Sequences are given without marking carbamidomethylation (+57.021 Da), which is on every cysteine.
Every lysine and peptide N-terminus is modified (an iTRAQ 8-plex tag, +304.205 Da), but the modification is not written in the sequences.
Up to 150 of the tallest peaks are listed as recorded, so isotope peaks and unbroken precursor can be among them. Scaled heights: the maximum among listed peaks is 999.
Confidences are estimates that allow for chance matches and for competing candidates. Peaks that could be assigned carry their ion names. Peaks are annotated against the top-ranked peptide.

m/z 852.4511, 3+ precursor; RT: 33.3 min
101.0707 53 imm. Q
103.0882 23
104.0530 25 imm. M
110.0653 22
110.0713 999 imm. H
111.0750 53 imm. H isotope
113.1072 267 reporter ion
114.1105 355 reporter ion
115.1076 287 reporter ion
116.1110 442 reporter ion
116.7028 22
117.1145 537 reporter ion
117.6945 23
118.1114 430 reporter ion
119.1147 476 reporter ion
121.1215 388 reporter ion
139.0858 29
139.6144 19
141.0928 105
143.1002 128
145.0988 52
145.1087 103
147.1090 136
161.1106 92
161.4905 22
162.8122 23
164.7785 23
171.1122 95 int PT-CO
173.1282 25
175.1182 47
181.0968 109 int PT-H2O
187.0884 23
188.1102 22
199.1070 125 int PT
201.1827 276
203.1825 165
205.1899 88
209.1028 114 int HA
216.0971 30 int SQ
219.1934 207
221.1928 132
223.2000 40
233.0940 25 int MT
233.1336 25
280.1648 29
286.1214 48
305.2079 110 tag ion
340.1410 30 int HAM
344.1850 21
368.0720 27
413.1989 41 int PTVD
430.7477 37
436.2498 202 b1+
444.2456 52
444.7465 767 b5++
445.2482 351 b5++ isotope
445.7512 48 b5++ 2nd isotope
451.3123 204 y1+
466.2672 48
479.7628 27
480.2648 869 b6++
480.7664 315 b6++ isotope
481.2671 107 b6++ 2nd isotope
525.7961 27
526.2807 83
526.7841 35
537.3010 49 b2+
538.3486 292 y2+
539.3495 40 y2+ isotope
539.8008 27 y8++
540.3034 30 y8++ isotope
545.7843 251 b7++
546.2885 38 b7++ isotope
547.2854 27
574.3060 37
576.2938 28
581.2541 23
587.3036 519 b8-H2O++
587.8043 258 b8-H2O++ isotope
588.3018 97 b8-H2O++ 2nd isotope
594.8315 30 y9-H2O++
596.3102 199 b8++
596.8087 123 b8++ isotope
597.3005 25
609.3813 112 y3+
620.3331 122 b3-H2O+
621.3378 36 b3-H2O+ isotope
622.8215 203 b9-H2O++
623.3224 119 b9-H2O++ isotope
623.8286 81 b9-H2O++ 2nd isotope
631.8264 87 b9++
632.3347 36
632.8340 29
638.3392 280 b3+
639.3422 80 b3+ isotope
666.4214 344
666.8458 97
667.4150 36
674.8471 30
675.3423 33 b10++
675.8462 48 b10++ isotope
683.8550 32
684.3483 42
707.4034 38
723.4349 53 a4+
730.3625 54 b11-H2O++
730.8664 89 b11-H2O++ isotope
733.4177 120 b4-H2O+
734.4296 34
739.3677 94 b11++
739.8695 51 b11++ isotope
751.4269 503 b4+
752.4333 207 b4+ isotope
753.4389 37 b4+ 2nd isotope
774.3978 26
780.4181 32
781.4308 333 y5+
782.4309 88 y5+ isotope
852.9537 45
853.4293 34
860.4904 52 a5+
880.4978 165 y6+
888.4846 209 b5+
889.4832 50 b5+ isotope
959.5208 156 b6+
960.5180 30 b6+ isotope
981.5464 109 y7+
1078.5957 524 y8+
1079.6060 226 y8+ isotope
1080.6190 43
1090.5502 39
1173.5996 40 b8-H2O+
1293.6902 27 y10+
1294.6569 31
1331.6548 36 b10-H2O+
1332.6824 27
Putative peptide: MTTIHAMTASQPTVDGASK (99%)
Modifications: only the fixed ones | Calculated monoisotopic mass: 2554.3345 Da | Error: -1.2 ppm | Cleavages seen: 17 of 18 | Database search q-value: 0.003 | Neutral mass: 2554.331 Da | Order not shown by the fragments: D15-G16

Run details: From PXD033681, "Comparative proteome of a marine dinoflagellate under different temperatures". The origin of the sample is Prorocentrum donghaiense. Trizol protein extraction, reduction/alkylation, trypsin digestion, C18 desalting, iTRAQ 8-plex labelling, high-pH reversed-phase fractionation, nano-LC-MS/MS on a Q Exactive. Conditions of this sample: material: cells; medium: K medium in filtered seawater (30 psu); itraq mix: 19, 22, 25 and 28 °C, two biological replicates each. Enzyme: trypsin. Acquisition details: instrument Q Exactive, fragmentation HCD.